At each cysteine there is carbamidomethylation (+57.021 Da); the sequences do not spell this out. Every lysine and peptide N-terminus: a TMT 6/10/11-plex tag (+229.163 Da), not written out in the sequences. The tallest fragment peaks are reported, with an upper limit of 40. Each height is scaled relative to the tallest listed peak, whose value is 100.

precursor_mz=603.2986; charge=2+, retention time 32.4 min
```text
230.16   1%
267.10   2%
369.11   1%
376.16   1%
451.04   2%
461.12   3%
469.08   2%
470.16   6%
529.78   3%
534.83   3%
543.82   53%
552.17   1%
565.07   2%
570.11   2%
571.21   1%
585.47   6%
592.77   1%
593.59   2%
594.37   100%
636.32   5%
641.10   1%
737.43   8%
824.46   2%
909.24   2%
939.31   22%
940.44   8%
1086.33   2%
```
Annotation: 636.32 is b4+; 737.43 is b5+ +T; 824.46 is b6+ +S; 939.31 is b7+ +D; 594.37 is precursor-H2O++; 940.44 is b7+ isotope
Likeliest peptide: ATYATSDFT (near certain, 99%)
PTMs: only the fixed ones
Monoisotopic mass: 1204.5815 Da
Intensity explained: 60%
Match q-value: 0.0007
Protein match: Protease 1 (P15636)
Position in protein: 312-320
Cleavage: one end was not made by the enzyme

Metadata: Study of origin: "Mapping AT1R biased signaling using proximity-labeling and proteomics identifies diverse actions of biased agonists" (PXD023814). The sample under study is from Homo sapiens. Proteolysis: trypsin. Spectra were acquired by CID fragmentation. MS2 resolution: low (0.5 m/z tolerance).